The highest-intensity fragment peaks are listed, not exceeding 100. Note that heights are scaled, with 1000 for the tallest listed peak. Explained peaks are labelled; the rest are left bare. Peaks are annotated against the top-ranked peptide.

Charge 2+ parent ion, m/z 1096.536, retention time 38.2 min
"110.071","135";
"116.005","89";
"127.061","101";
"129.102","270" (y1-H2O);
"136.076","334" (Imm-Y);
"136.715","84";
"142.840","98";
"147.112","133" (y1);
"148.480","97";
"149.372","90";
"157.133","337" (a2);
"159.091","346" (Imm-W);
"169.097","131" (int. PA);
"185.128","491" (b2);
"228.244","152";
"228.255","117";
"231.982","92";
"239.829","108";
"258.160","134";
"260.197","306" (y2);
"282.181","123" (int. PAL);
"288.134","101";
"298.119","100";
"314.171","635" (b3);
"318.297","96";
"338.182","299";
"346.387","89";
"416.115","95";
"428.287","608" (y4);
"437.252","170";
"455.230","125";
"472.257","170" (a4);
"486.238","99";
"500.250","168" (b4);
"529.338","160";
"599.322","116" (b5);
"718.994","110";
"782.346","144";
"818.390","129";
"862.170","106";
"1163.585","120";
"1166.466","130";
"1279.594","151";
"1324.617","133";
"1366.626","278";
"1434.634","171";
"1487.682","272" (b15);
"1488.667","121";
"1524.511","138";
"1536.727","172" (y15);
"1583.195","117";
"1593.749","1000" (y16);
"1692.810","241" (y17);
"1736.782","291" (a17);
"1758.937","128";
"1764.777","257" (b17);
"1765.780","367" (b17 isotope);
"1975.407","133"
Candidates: {"ALEWVGEISGGGDTDYNPALK": 0.90}
Modifications: none | Formula: C97H146N24O34 | Explained intensity: 59% | Backbone bonds with an ion: 9 of 20

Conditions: The digest was prepared with trypsin. Source instrument: Q Exactive.